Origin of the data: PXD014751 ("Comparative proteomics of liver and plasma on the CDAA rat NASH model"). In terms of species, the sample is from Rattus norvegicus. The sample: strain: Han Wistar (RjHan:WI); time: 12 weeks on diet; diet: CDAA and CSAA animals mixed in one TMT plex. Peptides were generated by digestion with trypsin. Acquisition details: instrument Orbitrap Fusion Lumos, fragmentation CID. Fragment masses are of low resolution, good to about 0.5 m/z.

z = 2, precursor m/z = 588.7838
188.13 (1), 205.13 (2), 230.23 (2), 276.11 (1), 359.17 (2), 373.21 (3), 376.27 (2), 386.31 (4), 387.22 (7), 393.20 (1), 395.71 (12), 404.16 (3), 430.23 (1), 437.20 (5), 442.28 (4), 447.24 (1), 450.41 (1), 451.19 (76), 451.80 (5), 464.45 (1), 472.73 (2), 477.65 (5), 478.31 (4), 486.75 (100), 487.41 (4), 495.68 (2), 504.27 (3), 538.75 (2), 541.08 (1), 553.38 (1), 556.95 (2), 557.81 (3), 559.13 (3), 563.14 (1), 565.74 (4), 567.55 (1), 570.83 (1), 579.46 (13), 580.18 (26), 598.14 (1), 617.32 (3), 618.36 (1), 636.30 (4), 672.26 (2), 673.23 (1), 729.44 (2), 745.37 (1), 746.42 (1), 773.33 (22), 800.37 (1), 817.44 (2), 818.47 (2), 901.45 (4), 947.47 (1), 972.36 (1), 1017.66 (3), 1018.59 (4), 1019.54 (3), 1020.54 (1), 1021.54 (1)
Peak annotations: 205.13 y1, 404.16 y3, 636.30 b4, 773.33 b5, 901.45 b6, 451.19 b6^2+, 486.75 b7^2+
Assignment: (+229.16)-YGEGHQAW, 99%
Mods: a TMT 6/10/11-plex tag on the N-terminus; Chemical formula: C51[13C]4H74N13[15N]O15; Calculated monoisotopic mass: 1175.5563 Da; Precursor mass error: -2.7 ppm; Explained intensity: 56%; Backbone bonds with an ion: 4 of 7; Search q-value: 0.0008; Observed mass: 1175.553 Da; Order not fixed by the main ion series: Y1-G4